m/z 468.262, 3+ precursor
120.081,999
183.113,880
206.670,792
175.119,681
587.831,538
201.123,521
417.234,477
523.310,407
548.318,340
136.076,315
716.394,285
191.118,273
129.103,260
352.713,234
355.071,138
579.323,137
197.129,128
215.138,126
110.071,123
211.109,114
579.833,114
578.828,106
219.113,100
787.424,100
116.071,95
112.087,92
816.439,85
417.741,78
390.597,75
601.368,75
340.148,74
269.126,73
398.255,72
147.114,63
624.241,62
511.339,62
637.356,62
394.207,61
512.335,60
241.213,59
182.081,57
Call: EVELVERPLYR
Probability correct: 0.99
Modified residues: none
Chemical formula: C63H103N17O19
Intensity explained: 44%
Bond coverage: 6 of 10
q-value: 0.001
Taxon: Pyrococcus furiosus
Order not shown by the fragments: E1-V2, L4-V5, P8-Y10
Identified fragments:
y1	175.119
y9^2	587.831
a2	201.123
y6^2	417.234
y8^2	523.310
y4	548.318
immonium Y	136.076
y5^2	352.713
y9-NH3^2	579.323
b2-H2O	211.109
y9-H2O^2	578.828
immonium R-NH3	112.087
y6-NH3	816.439
b3-H2O	340.148

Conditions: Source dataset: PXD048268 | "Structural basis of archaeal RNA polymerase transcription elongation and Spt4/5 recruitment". Taxon: Pyrococcus furiosus. Sample conditions: material: His-tag affinity eluate from cell lysate; genotype: His-tagged rpoD (RNA polymerase subunit D); treatment: pulldown bait: His-tagged RNA polymerase; time: 12 hours growth; medium: half-strength SME with yeast extract, peptone, pyruvate; setting: 95 °C, anaerobic. Protease: trypsin. The experiment used Q Exactive HF as its mass spectrometer.